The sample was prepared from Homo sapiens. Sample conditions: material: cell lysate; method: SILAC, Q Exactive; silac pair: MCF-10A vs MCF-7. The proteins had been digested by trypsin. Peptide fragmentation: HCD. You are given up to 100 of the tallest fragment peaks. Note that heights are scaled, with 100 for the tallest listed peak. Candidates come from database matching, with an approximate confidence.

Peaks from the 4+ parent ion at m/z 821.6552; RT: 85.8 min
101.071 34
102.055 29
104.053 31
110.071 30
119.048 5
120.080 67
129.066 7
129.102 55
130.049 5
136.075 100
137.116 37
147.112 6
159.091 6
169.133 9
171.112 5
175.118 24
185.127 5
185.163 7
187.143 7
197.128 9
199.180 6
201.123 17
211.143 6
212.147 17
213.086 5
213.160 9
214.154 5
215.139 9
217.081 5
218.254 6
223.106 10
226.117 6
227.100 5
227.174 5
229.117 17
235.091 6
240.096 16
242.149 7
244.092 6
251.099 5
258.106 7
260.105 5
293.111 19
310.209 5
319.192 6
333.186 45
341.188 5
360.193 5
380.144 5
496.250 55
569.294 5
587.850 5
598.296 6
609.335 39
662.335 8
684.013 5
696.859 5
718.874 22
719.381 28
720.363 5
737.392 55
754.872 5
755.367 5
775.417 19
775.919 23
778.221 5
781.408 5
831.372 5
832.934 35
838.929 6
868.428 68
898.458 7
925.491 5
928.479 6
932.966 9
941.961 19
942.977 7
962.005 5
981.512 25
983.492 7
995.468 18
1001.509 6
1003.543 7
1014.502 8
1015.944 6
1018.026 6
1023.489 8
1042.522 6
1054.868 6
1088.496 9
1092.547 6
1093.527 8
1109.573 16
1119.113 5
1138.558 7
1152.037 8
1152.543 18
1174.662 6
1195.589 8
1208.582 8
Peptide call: KFTYRGVDLDQLLDMSYEQLMQLYSAR, almost certain, 99%
Matched intensity: 69%
Bond coverage: 16 of 26
Protein match: Small ribosomal subunit protein uS19 (RPS15, P62841)
Species: Homo sapiens
Observed mass: 3282.592 Da
Peak labels: 136.075 -> imm Y | 868.428 -> y7 | 120.080 -> imm F | 496.250 -> y4 | 737.392 -> y6 | 333.186 -> y3 | 609.335 -> y5 | 832.934 -> b14++ | 101.071 -> imm Q | 104.053 -> imm M | 102.055 -> imm E | 719.381 -> y6-H2O | 981.512 -> y8 | 175.118 -> y1 | 775.919 -> b13++ 13C | 718.874 -> b12++ | 775.417 -> b13++ | 293.111 -> int(YE) | 941.961 -> b16++ | 1152.543 -> b19++ 13C | 229.117 -> int(DL) | 201.123 -> int(DL-CO) | 240.096 -> int(EQ-H2O) | 1109.573 -> y9 | 223.106 -> int(SY-CO) | 932.966 -> b16-H2O++ | 1208.582 -> b20++ | 1014.502 -> b17-H2O++ | 1195.589 -> b10 | 1023.489 -> b17++ | 1152.037 -> b19++ | 662.335 -> b11++ | 1093.527 -> y18-H2O++ | 242.149 -> int(QL) | 258.106 -> int(EQ) | 898.458 -> b15++ | 598.296 -> b10++ | 244.092 -> int(DQ) | 1092.547 -> y9-NH3 | 199.180 -> int(LL-CO) | 260.105 -> int(MQ) | 360.193 -> b3-NH3 | 214.154 -> int(QL-CO) | 720.363 -> y6-NH3 | 251.099 -> int(SY) | 380.144 -> int(SYE) | 227.174 -> int(LL)